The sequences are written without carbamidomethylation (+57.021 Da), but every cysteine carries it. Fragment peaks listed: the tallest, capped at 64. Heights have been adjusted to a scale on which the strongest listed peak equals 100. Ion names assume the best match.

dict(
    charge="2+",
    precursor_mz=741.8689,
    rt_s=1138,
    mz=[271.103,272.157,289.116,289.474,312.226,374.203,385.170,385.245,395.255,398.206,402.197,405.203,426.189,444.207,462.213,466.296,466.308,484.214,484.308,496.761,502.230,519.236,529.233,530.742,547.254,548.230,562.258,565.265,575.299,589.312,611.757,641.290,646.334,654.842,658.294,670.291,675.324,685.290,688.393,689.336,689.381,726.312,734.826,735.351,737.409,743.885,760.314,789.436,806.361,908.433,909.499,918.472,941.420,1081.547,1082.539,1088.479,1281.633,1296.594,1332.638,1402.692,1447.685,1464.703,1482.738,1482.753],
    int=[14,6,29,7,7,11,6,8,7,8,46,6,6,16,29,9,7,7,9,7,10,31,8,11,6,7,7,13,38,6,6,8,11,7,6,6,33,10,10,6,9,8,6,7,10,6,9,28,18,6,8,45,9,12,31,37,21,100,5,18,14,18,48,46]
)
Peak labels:
m/z 271.103: b3-H2O
m/z 289.116: b3
m/z 374.203: a4
m/z 385.170: b4-NH3
m/z 402.197: b4
m/z 444.207: y4-H2O
m/z 462.213: y4
m/z 547.254: b5-H2O
m/z 548.230: b5-NH3
m/z 565.265: b5
m/z 575.299: y5
m/z 589.312: y10-NH3 2+
m/z 646.334: y11-NH3 2+
m/z 654.842: y11 2+
m/z 688.393: y6
m/z 689.336: y12-H2O 2+
m/z 789.436: y7
m/z 908.433: b8
m/z 918.472: y8
m/z 1081.547: y9
m/z 1482.738: precursor
Call: SSNLYETIIEADK (prob. 99%)
PTMs: none
Molecular formula: C64H103N15O25
Error: -1.2 ppm
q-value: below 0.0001
Source protein: Nucleoporin NUP85 (NUP85, P46673)
Position in protein: 706-718
Protein's organism: Saccharomyces cerevisiae
Observed mass: 1481.723 Da
Order not fixed by the main ion series: E10-K13

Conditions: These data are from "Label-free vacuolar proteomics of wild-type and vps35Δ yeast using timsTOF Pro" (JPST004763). Sample organism: Saccharomyces cerevisiae. Sample conditions: strain: BY4741; material: isolated vacuoles; genotype: wild type; time: stationary phase. Proteins were proteolysed with trypsin. Acquisition was done on timsTOF Pro.